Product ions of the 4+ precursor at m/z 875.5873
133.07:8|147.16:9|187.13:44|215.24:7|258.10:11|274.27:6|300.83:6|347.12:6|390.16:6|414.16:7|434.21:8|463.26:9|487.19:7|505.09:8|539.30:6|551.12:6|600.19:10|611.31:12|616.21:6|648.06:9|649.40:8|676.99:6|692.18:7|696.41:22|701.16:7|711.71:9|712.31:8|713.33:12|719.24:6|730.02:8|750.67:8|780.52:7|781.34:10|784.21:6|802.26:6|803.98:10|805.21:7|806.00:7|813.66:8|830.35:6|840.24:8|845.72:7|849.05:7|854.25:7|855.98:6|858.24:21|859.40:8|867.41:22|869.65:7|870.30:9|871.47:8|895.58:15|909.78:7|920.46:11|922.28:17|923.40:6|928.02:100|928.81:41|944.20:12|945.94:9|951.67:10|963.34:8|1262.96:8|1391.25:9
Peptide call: TLSGEC[Carbamidomethyl]APC[Carbamidomethyl]DC[Carbamidomethyl]N[Deamidated]GNSHEC[Carbamidomethyl]LDGSGFC[Carbamidomethyl]LHC[Carbamidomethyl]QR, favoured; TLSGEC[Carbamidomethyl]APC[Carbamidomethyl]DC[Carbamidomethyl]NGN[Deamidated]SHEC[Carbamidomethyl]LDGSGFC[Carbamidomethyl]LHC[Carbamidomethyl]QR, outside chance
Same sequence; the site is what is uncertain.
Taxon: Mus musculus | Neutral mass: 3498.320 Da
Marked peaks (first sequence): 928.02 is y23+++ | 187.13 is a2 | 696.41 is y5-NH3 | 895.58 is y22+++ | 713.33 is y5 | 611.31 is y10++ | 803.98 is b15-H2O++ or y20+++ | 600.19 is y4 | 951.67 is y24+++ | 648.06 is b6 | 463.26 is y3 | 945.94 is b17++ | 1391.25 is y23++ | 701.16 is b7-H2O | 215.24 is b2 | 719.24 is b7 | 300.83 is y4++ | 274.27 is a3 | 539.30 is y8++

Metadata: This sample is of Mus musculus origin. Conditions of this sample: material: foetal testis; time: embryonic day 16.5; genotype: wild type; treatment: benzonase; extract: anti-HA immunoprecipitation. Digest: trypsin. Spectra were recorded on Orbitrap Fusion Lumos using HCD fragmentation. Fragment tolerance: 0.5 m/z.